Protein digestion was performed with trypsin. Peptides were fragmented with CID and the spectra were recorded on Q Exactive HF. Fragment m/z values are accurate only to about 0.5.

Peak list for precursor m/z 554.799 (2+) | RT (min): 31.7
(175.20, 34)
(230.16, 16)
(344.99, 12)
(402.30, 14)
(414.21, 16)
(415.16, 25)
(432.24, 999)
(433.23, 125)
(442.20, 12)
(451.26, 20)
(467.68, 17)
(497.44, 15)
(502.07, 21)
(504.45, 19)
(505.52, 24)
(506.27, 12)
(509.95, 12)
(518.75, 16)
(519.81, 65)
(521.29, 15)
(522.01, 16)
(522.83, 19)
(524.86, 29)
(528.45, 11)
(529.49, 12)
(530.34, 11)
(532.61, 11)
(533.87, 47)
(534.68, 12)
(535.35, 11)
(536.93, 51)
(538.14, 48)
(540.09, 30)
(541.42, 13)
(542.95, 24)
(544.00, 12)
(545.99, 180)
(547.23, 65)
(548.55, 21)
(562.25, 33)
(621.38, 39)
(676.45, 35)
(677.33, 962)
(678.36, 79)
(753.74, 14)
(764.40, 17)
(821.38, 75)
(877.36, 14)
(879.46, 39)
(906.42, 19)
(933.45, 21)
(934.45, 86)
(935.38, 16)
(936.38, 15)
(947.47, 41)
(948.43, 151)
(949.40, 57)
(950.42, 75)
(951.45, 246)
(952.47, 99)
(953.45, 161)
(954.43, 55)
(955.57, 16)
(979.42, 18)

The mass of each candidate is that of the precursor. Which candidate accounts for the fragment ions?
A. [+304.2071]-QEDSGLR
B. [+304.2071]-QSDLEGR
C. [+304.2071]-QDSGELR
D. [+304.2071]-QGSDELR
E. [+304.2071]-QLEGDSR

A

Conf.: 0.99
Peak assignments: 175.20: y1+; 432.24: y4+; 676.45: y6+; 433.23: b1+; 562.25: b2+; 677.33: b3+; 821.38: b5+; 934.45: b6+; 415.16: y4-NH3+; 545.99: parent-H2O++; 678.36: b3+ M+1; 935.38: b6+ M+1